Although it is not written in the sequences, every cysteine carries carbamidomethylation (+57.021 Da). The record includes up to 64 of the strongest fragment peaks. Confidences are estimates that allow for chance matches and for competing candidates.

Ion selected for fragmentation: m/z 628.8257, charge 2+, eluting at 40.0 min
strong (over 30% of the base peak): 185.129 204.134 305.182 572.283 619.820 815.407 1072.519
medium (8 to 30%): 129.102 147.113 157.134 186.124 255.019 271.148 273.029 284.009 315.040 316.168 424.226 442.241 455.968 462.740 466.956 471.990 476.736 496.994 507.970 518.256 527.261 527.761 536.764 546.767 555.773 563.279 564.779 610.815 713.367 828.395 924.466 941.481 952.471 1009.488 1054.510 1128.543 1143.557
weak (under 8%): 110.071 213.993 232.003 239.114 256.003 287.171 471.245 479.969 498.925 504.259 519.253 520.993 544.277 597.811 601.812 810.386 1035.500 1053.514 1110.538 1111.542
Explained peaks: 619.820 is prec-H2O^2, 305.182 is y3, 815.407 is b7, 185.129 is b2, 572.283 is y10^2, 1072.519 is y9, 204.134 is y2, 952.471 is b8, 536.764 is y9^2, 442.241 is y4, 157.134 is a2, 941.481 is y8, 527.761 is y9-H2O^2, 828.395 is y7, 713.367 is y6, 129.102 is y1-H2O, 555.773 is b10^2, 1143.557 is y10, 563.279 is y10-H2O^2, 316.168 is b3, 924.466 is a8, 546.767 is b10-H2O^2, 476.736 is b8^2, 147.113 is y1, 424.226 is y4-H2O, 527.261 is b9^2, 518.256 is b9-H2O^2, 1054.510 is y9-H2O, 186.124 is y2-H2O, 1053.514 is b9, 1111.542 is b10+i, 1110.538 is b10, 239.114 is int(HT), 110.071 is H immonium, 810.386 is y7-H2O, 471.245 is y8^2, 544.277 is b5, 1035.500 is b9-H2O, 287.171 is y3-H2O
Proposed peptide: IAMLDRDHTGK
Certainty: high
Share of listed intensity explained: 74%
Backbone bonds with an ion: 9 of 10
Protein match: Grancalcin (GCA, P28676)
Location: 98-108
Taxon: Homo sapiens
Order not shown by the fragments: R6-D7

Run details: The material is from Homo sapiens. The experiment used HCD for fragmentation.